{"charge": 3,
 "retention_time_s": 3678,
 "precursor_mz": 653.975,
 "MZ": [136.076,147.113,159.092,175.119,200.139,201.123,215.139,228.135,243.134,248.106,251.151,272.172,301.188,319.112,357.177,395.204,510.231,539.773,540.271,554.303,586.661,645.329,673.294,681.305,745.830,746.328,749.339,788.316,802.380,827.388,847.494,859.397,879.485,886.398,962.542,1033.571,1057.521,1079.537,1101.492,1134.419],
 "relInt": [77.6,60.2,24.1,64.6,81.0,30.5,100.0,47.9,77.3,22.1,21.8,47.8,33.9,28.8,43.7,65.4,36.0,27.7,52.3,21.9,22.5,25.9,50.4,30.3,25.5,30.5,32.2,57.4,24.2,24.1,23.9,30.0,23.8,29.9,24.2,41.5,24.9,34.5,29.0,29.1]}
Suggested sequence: IENLELM[Oxidation]SQHGC[Propionamide]NAWK
Confidence in the match: moderate
Competing matches: none close
Ion assignments: 147.113 [y1], 159.092 [imm. W], 215.139 [a2], 243.134 [b2], 357.177 [b3], 681.305 [y11 2+], 745.830 [y12 2+], 746.328 [y12 2+ M+1], 749.339 [y6], 802.380 [y13 2+], 859.397 [y14 2+], 886.398 [y7], 1101.492 [y9]

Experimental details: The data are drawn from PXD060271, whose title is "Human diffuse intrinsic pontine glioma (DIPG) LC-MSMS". organism=Homo sapiens. Proteolysis: trypsin. Fragmentation: HCD; instrument: Q Exactive HF.